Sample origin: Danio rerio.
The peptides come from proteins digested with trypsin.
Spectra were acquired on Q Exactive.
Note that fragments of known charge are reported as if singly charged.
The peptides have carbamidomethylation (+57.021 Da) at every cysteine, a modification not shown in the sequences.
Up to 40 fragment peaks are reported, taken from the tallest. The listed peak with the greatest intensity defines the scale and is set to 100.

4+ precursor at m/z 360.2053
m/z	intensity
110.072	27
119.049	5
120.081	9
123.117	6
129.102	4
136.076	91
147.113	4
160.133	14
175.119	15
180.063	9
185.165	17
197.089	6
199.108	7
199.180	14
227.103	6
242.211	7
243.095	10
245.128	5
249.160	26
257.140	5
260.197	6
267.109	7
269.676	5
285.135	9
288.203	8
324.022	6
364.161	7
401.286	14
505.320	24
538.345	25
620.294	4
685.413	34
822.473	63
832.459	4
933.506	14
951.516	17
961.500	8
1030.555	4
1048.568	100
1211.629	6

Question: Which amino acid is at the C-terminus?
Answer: R = arginine.

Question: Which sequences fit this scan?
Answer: LLYPEHFHLLR
Assignment confidence: confident

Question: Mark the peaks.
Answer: {"110.072": "imm(H)", "120.081": "imm(F)", "136.076": "imm(Y)", "175.119": "y1", "199.108": "internal-PE-CO", "199.180": "a2", "227.103": "internal-PE", "257.140": "internal-HF-CO", "267.109": "internal-EH", "269.676": "y4++", "285.135": "internal-HF", "288.203": "y2", "364.161": "internal-PEH", "401.286": "y3", "538.345": "y4", "685.413": "y5", "822.473": "y6", "933.506": "y7-H2O", "951.516": "y7", "1030.555": "y8-H2O", "1048.568": "y8", "1211.629": "y9"}